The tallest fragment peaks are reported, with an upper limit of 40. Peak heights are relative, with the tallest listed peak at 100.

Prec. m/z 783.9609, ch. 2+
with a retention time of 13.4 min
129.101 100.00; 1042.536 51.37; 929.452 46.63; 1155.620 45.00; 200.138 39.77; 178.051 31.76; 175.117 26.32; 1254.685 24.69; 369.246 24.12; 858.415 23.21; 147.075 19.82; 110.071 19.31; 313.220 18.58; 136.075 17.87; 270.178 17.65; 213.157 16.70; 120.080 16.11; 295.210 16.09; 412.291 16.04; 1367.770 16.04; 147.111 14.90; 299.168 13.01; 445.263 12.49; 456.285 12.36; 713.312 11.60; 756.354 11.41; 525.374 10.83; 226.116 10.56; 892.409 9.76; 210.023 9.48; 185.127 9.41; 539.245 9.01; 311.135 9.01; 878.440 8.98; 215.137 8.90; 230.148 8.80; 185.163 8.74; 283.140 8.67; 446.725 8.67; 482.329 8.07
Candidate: AKLVILANNC(pam)PALR 70%; anything else 30%
Measured neutral mass: 1565.907 Da
Marked peaks: 175.117 y1 | 185.127 int(LA) | 185.163 int(LV-CO) | 200.138 b2 | 213.157 int(LV) | 295.210 b3-H2O | 299.168 int(LAN) | 313.220 b3 | 412.291 b4 | 456.285 y4 | 525.374 b5 | 858.415 y7 | 929.452 y8 | 1042.536 y9 | 1155.620 y10 | 1254.685 y11 | 1367.770 y12

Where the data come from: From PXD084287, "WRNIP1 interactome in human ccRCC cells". Species: Homo sapiens. WRNIP1 was immunoprecipitated from human clear cell renal cell carcinoma 786-O cells, treated with the proteasome inhibitor MG132, to identify its binding partners by mass spectrometry. The sample: strain: 786-O; material: cell lysate immunoprecipitate; health: clear cell renal cell carcinoma; treatment: MG132; time: 6 h; extract: anti-WRNIP1 immunoprecipitation. The enzyme used for digestion was trypsin. Instrument used: Q Exactive HF. Fragmentation used: HCD.